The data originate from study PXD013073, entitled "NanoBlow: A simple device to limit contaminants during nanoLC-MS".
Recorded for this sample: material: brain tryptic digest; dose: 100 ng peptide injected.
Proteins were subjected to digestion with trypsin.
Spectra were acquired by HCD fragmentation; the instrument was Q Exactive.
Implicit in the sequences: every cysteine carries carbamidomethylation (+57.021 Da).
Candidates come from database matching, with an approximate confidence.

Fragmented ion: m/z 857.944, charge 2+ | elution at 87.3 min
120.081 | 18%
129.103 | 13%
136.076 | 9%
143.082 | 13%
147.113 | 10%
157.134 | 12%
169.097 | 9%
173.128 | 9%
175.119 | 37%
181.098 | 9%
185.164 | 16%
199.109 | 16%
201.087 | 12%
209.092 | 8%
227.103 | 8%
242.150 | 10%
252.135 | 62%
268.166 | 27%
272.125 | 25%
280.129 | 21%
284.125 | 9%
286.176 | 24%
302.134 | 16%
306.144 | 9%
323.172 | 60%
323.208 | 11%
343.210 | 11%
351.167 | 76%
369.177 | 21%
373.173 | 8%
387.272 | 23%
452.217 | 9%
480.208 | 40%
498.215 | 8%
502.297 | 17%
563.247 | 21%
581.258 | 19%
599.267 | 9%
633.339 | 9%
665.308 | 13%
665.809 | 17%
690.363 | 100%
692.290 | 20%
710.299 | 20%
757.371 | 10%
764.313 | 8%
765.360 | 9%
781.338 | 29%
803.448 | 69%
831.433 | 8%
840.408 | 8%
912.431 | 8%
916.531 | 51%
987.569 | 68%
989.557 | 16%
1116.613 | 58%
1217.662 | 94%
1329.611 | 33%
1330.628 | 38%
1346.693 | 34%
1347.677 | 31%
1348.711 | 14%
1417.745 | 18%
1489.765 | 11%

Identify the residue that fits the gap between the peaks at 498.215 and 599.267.
The peaks are 101.052 apart, matching threonine (T) with residue mass 101.048.

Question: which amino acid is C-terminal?
Arginine, R.

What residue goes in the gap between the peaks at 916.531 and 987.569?
The separation is 71.038, consistent with alanine (A) at residue mass 71.037.

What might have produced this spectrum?
EPAAETEALLGMDLVR
ID confidence: 99%

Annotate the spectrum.
y1	175.119
y3	387.272
y4	502.297
y5	633.339
y6	690.363
y7	803.448
y8	916.531
y9	987.569
y10	1116.613
y11	1217.662
y12	1346.693
y13	1417.745
b2	227.103
b4	369.177
b5	498.215
b6	599.267
b9	912.431
b2-H2O	209.092
b3-H2O	280.129
b4-H2O	351.167
b5-H2O	480.208
b6-H2O	581.258
b7-H2O	710.299
b8-H2O	781.338
a2	199.109
int(AA)	143.082
int(PA)	169.097
int(AE)	201.087
int(AAE)	272.125
int(AET-H2O)	284.125
int(AET)	302.134
int(AAET)	373.173

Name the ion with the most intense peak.
m/z 690.363 = y6; the last 6 residues (GMDLVR), charge 1+.

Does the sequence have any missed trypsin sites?
None were missed.